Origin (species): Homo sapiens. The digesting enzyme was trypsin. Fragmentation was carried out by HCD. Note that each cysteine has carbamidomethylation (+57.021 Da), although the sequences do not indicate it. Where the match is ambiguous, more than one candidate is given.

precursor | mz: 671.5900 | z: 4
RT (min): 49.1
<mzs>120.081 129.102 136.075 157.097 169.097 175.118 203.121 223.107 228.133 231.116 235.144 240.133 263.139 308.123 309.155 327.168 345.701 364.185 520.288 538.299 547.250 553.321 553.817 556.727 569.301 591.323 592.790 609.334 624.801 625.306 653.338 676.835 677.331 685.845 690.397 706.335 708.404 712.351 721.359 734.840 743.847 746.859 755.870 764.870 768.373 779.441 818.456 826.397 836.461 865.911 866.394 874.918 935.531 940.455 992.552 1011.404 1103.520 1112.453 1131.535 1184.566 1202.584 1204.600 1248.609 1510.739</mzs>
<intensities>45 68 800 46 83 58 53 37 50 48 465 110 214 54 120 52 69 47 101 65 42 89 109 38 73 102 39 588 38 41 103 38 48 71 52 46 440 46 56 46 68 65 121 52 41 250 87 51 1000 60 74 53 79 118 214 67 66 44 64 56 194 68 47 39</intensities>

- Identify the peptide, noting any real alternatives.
  VYTADPYHALAPAASYGVGAVASLYR (confident, 99%)

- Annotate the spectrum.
  129.102 internal GV-CO, 136.075 imm. Y, 157.097 internal GV, 169.097 internal AP, 175.118 y1, 228.133 internal VGA, 235.144 a2, 240.133 internal APA, 263.139 b2, 308.123 internal SYG, 327.168 internal PAAS, 345.701 y6-H2O++, 364.185 b3, 520.288 y4-H2O, 538.299 y4, 547.250 internal PAASYG, 569.301 y11-H2O++, 591.323 y5-H2O, 592.790 b11-H2O++, 609.334 y5, 653.338 internal PYHALA, 676.835 b13-H2O++, 677.331 b13-H2O++ M+1, 685.845 b13++, 690.397 y6-H2O, 708.404 y6, 712.351 b14-H2O++, 721.359 b14++, 755.870 b15-H2O++, 764.870 b15++, 779.441 y7, 818.456 y8-H2O, 836.461 y8, 865.911 b17-H2O++, 874.918 b17++, 935.531 y9, 992.552 y10, 1131.535 b10, 1184.566 b11-H2O, 1202.584 b11, 1510.739 b15-H2O

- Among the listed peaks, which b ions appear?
  b2, b3, b10, b11, b13, b14, b15 and b17.

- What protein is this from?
  RNA binding protein fox-1 homolog 2 (RBFOX2, O43251), residues 356 to 381.